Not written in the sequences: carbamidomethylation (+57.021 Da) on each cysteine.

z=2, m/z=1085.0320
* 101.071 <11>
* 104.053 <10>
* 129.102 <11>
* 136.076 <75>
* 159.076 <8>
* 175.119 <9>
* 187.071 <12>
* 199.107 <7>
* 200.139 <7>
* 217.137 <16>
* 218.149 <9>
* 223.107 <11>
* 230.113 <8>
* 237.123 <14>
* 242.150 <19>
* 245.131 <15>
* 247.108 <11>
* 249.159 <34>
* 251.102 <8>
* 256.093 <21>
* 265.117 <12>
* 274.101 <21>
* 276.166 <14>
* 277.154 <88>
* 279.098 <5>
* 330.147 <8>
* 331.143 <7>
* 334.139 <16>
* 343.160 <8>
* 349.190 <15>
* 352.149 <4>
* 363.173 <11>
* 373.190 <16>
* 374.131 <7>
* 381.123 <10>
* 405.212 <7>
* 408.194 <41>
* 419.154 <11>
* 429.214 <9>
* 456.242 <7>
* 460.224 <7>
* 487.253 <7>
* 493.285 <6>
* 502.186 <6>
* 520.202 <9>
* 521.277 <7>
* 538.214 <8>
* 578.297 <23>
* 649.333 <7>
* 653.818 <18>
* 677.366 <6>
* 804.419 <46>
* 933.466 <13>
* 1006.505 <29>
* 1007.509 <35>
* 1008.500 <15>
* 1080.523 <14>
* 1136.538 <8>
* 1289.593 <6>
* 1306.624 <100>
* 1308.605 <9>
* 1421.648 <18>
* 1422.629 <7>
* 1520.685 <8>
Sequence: YLMLQVDPEFEPSKSETR
Certainty: very high
Modifications: none | Elemental formula: C96H149N23O32S | Calculated monoisotopic mass: 2168.0460 Da | Precursor error: +1.6 ppm | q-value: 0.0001 | From protein: Bifunctional purine biosynthesis protein (ad-5, Q7SDI1) | Position in protein: 362-379 | Species: Neurospora crassa | Neutral mass: 2168.049 Da | Residues whose order the peaks leave open: Y1-L2, P8-E9, P12-S15
Labelled peaks:
- y11, 1306.624
- b2, 277.154
- immonium Y, 136.076
- y7, 804.419
- b3, 408.194
- a2, 249.159
- int LQ, 242.150
- y12, 1421.648
- y11++, 653.818
- int LM-CO, 217.137
- int MLQ, 373.190
- int LM, 245.131
- y2, 276.166
- y9, 1080.523
- y8, 933.466
- immonium Q, 101.071
- immonium M, 104.053
- y1, 175.119
- int QVD, 343.160
- y3, 405.212
- int LQVD, 456.242
- b4, 521.277
- b5, 649.333
- a4, 493.285
- y11-NH3, 1289.593

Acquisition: Origin (species): Neurospora crassa. Conditions of this sample: strain: FGSC 2489; genotype: wild type; medium: Vogel's salts, pre-grown on 2% sucrose; treatment: glucomannodextrins; dose: 2 mM; time: 2 minute. For digestion, trypsin was used. These spectra were measured on Q Exactive.